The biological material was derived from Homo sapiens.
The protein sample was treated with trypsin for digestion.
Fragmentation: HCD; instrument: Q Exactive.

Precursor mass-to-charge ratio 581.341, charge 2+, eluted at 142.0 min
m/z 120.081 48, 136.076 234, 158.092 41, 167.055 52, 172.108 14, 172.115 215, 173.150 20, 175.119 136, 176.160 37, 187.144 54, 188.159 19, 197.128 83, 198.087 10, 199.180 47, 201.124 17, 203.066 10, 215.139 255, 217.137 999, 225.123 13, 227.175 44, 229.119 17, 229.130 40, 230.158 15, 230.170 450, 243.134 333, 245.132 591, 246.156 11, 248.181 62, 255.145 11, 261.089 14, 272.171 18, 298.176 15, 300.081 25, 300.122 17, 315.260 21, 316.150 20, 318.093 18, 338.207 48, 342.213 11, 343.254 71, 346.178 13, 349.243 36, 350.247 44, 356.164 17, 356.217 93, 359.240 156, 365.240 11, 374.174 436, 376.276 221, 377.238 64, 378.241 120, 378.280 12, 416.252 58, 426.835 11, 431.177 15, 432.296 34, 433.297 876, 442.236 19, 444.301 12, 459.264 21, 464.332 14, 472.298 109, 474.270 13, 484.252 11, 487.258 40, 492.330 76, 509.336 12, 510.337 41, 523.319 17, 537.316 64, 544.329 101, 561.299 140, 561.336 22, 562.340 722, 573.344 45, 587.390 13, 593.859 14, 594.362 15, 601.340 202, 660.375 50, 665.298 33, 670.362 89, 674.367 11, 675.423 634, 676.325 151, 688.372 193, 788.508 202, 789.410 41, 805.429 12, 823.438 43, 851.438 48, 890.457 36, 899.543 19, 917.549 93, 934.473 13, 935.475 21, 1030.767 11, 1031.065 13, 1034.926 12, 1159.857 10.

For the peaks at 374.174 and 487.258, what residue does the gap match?
The step is 113.084; leucine or isoleucine (L/I) has residue mass 113.084 and matches it.

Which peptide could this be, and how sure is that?
1. MLEILEGK[TMT6plex], 99%

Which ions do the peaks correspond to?
199.180 → internal IL-CO
215.139 → internal LE-CO
217.137 → a2
225.123 → internal LE-H2O
227.175 → internal IL
230.170 → intact tag
243.134 → internal LE
245.132 → b2
338.207 → internal LEI-H2O
346.178 → a3
356.164 → b3-H2O
356.217 → internal LEI
374.174 → b3
376.276 → y1
433.297 → y2
459.264 → a4
487.258 → b4
544.329 → y3-H2O
562.340 → y3
675.423 → y4
788.508 → y5
899.543 → y6-H2O
917.549 → y6

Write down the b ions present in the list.
b2, b3 and b4.

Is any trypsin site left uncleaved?
The peptide contains none.